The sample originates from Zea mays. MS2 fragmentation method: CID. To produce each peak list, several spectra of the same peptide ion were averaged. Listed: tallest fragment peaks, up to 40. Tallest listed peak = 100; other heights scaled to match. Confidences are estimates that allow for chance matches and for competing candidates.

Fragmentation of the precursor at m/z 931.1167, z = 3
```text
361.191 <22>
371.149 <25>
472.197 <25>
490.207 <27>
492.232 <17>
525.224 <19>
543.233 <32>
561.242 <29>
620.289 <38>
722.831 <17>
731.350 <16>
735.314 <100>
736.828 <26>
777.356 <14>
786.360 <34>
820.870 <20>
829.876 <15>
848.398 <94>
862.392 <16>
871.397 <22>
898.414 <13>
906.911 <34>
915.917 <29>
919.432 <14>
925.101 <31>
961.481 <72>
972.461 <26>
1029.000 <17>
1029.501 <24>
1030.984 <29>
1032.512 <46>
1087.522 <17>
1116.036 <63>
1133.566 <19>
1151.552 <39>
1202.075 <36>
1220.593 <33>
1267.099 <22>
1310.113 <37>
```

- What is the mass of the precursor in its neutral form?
  2790.328 Da, calculated as (m/z − 1.00728) × 3.

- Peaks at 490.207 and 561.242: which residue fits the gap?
  That is a gap of 71.035, so it matches alanine (A) (residue mass 71.037).

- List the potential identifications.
  TASETAGLDVDHQFVSTALLDQMWR (confidence 0.99)

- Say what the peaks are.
  y5 at 735.31; y6 at 848.40; y7 at 961.48; y19^2 at 1116.04; y8 at 1032.51; y20^2 at 1151.55; y4 at 620.29; y23^2 at 1310.11; y21^2 at 1202.08; b15^2 at 786.36; b18-H2O^2 at 906.91; y10 at 1220.59; b6-H2O at 543.23; prec-H2O^3 at 925.10; b18^2 at 915.92; y17^2 at 1030.98; b6 at 561.24; b5 at 490.21; b19^2 at 972.46; b14^2 at 736.83; b4-H2O at 371.15; b5-H2O at 472.20; b20^2 M+1 at 1029.50; y2 at 361.19; b17-H2O^2 at 871.40; b16-H2O^2 at 820.87; y9 at 1133.57; y18^2 at 1087.52; y3 at 492.23; b20^2 at 1029.00; b8 at 731.35; b16^2 at 829.88; b15-H2O^2 at 777.36

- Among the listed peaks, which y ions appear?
  y2, y3, y4, y5, y6, y7, y8, y9, y10, y17, y18, y19, y20, y21 and y23.

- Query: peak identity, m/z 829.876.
  What appears at m/z 829.876 is b16^2, namely the first 16 residues (TASETAGLDVDHQFVS), charge 2+.

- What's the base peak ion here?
  The peak at m/z 735.314 is the ion y5, which here means the last 5 residues (DQMWR), charge 1+.

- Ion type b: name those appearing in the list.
  b5, b6, b8, b14, b15, b16, b18, b19 and b20.